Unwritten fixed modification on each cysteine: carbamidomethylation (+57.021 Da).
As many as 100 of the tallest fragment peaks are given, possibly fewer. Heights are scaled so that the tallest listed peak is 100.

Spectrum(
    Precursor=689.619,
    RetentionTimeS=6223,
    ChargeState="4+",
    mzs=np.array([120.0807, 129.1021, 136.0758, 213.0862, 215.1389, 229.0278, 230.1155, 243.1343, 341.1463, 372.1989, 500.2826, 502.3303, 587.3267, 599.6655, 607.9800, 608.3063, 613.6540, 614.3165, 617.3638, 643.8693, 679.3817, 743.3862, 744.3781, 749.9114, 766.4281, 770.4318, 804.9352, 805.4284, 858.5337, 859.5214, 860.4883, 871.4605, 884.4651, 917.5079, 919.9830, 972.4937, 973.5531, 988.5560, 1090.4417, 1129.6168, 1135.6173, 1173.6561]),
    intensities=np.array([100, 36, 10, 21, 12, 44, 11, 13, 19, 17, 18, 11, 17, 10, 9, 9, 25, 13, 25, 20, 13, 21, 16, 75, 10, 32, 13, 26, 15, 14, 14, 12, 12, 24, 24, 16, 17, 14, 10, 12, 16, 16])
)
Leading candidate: IKSQALEFPDQPDIAEDLKDLITR
Probability: 90%
Mods: none
Molecular formula: C122H199N31O41
Calculated monoisotopic mass: 2754.4440 Da
Explained intensity: 65%
Bonds covered: 11 of 23
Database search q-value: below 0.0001
Protein's organism: Homo sapiens
Precursor neutral mass: 2754.447 Da
What each peak is:
120.0807: imm. F
213.0862: int. PD
215.1389: int. IT
243.1343: int. LE
341.1463: int. PDQ
500.2826: y13+++
502.3303: y4
587.3267: y10++
613.6540: y16+++
617.3638: y5
643.8693: y11++
743.3862: y19+++
749.9114: y13++
770.4318: b7
804.9352: y14-H2O++
805.4284: y14-NH3++
858.5337: y7
871.4605: y15++
917.5079: b8
919.9830: y16++
973.5531: y8
1173.6561: y10

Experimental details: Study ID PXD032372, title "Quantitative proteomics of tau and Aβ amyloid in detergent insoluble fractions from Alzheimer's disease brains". The sample is from Homo sapiens. The sample: material: frontal cortex; clinical group: Alzheimer's disease. Digestion protease: trypsin. Setup: Orbitrap Eclipse, HCD.